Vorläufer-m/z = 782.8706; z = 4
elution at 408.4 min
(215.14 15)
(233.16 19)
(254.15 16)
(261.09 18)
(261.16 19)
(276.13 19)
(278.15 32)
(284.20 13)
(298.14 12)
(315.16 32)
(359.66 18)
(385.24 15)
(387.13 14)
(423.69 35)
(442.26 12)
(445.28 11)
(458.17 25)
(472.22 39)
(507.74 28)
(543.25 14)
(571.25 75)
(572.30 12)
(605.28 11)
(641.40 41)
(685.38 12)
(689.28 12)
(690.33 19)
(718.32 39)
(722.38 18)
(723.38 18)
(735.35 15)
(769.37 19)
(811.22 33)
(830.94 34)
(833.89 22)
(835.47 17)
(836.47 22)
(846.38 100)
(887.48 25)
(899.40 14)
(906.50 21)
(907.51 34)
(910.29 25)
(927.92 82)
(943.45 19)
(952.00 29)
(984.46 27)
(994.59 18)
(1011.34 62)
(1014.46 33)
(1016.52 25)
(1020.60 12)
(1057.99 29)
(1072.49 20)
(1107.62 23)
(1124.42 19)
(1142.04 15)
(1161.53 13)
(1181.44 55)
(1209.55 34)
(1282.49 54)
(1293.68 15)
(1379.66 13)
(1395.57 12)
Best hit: C[Carbamidomethyl]PEALFQPAFLGMESAGIHETTYNSVMK
Confidence in the match: strong, 95%
Modifications: carbamidomethylation on C1 | Molecular formula: C138H210N34O43S3 | Precursor mass error: +2.5 ppm | Explained intensity: 41% | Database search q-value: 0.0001
Fragment assignments:
- y2, 278.15
- int PEA, 298.14
- b3, 387.13
- b4, 458.17
- a5, 543.25
- b5, 571.25
- y10^2, 605.28
- y12^2, 690.33
- b6, 718.32
- y14^2, 769.37
- y15^2, 833.89
- b7, 846.38
- y16^2, 899.40
- y17^2, 927.92
- y8, 943.45
- y18^2, 984.46
- b9, 1014.46
- y19^2, 1057.99
- y9, 1072.49
- y21^2, 1142.04
- b10, 1161.53
- y10, 1209.55
- y12, 1379.66

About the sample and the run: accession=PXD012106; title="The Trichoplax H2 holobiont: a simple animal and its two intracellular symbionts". The biological material was derived from Trichoplax sp. H2. The enzyme used for digestion was trypsin. Fragmentation was carried out by HCD, with Q Exactive as the instrument.